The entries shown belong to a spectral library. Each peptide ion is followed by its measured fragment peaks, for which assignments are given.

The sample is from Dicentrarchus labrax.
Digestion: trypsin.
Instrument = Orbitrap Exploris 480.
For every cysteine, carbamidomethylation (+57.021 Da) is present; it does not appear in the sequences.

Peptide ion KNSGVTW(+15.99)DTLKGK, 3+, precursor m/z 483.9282
129.066 -- 6
129.102 -- 100 "y1-H2O"
130.086 -- 21 "y1-NH3"
133.043 -- 7
136.076 -- 24
143.118 -- 13
147.113 -- 33 "y1"
155.081 -- 7
171.112 -- 8
171.149 -- 50
173.092 -- 15
173.128 -- 8
175.087 -- 37
175.118 -- 17
183.076 -- 9
199.144 -- 14
201.087 -- 12
202.083 -- 7
204.134 -- 19 "y2"
223.154 -- 8
239.114 -- 6
240.135 -- 6 "internal-GVT-H2O"
242.149 -- 8
242.187 -- 7
251.151 -- 19
257.160 -- 7
258.145 -- 9 "internal-GVT"
273.685 -- 7 "y5++"
275.171 -- 10
304.129 -- 6
332.229 -- 17 "y3"
362.697 -- 6
379.207 -- 7
387.196 -- 8 "b4"
388.254 -- 7
395.194 -- 6 "b7++"
401.219 -- 13
401.721 -- 28
419.251 -- 6
423.231 -- 11 "y7-H2O++"
445.310 -- 7 "y4"
474.243 -- 9 "y8-NH3++"
474.769 -- 31
478.583 -- 7
486.266 -- 20 "b5"
525.314 -- 16
546.363 -- 16 "y5"
551.284 -- 10
561.277 -- 12
569.310 -- 11 "b6-H2O"
587.318 -- 12 "b6"
636.344 -- 9
653.368 -- 9
661.391 -- 32 "y6"
674.357 -- 10
703.365 -- 17
724.398 -- 6
766.466 -- 12
767.351 -- 34
795.442 -- 9
802.435 -- 16
803.421 -- 8
845.449 -- 9 "y7-H2O"
964.507 -- 6 "y8"
Estimated confidence: 0.90

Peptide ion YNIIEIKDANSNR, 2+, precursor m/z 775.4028
120.081 -- 3
129.102 -- 9
136.076 -- 24 "immonium Y"
171.113 -- 5
175.119 -- 6 "y1"
183.149 -- 7
199.181 -- 5 "internal-II-CO"
200.139 -- 5 "internal-NI-CO"
211.144 -- 2
215.139 -- 3 "internal-IE-CO"
227.175 -- 4 "internal-II"
228.134 -- 6 "internal-NI"
233.092 -- 6
243.134 -- 5 "internal-IE"
250.118 -- 5 "a2"
258.144 -- 2
261.086 -- 7 "b2-NH3"
275.171 -- 3
278.113 -- 100 "b2"
300.155 -- 5
341.220 -- 3 "internal-NII"
346.176 -- 3
356.217 -- 6 "internal-IIE"
363.203 -- 3 "a3"
373.119 -- 4
374.239 -- 2
376.193 -- 3 "y3"
391.197 -- 45 "b3"
459.251 -- 7
470.261 -- 4 "internal-NIIE"
476.288 -- 3 "a4"
490.237 -- 4 "y4"
504.282 -- 8 "b4"
514.760 -- 4 "y9-H2O++"
520.238 -- 6
523.765 -- 4 "y9++"
559.256 -- 3
561.273 -- 25 "y5"
574.320 -- 3
580.306 -- 15 "y10++"
605.330 -- 2 "a5"
616.300 -- 3 "b5-NH3"
633.325 -- 9 "b5"
636.849 -- 12 "y11++"
676.300 -- 31 "y6"
689.344 -- 5
693.869 -- 8 "y12++"
699.358 -- 3
766.397 -- 3 "p-H2O++"
766.892 -- 6 "p-NH3++"
787.371 -- 3 "y7-NH3"
804.394 -- 49 "y7"
917.480 -- 40 "y8"
935.415 -- 4
989.542 -- 3
1006.451 -- 6
1028.512 -- 6 "y9-H2O"
1029.503 -- 6 "y9-NH3"
1046.523 -- 71 "y9"
1142.584 -- 4 "y10-NH3"
1159.607 -- 46 "y10"
1169.597 -- 3
1272.691 -- 12 "y11"
1397.701 -- 2
Estimated confidence: 0.99